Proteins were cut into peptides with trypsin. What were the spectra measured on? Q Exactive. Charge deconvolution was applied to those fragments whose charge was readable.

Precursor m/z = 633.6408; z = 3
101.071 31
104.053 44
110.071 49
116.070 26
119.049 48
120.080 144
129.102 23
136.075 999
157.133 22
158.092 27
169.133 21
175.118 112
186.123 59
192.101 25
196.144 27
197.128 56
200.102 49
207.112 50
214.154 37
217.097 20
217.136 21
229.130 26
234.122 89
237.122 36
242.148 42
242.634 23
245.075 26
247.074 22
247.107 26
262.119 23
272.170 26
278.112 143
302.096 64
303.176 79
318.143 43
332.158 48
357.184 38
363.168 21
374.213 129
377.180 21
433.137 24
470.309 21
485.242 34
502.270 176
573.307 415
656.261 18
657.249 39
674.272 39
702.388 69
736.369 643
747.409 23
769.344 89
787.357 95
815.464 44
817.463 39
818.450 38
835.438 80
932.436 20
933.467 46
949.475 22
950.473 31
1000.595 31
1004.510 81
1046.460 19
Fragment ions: 101.07: a1; 104.05: Imm-M; 136.08: Imm-Y; 158.09: y1-NH3; 175.12: y1; 200.10: internal AQ; 214.15: a2; 229.13: y2-NH3; 242.15: b2; 245.08: internal DE; 247.07: internal MD; 278.11: internal YN; 302.10: internal DEG; 303.18: y3; 357.18: y4-NH3; 374.21: y4; 377.18: internal YNV; 433.14: internal MDEG; 485.24: y5-NH3; 502.27: y5; 573.31: y6; 656.26: b6-H2O; 657.25: b6-NH3; 674.27: b6; 736.37: y7; 769.34: b7-H2O; 787.36: b7; 835.44: y8; 949.48: y9; 1046.46: b9-H2O
Ranked matches:
#1 QLMDEGLYNVYAQAGAR, 0.99
Formula: C82H127N23O27S
Matched intensity: 72%
Precursor neutral mass: 1897.901 Da
Order taken from the database: Q1-L2, M3-G6, G15-A16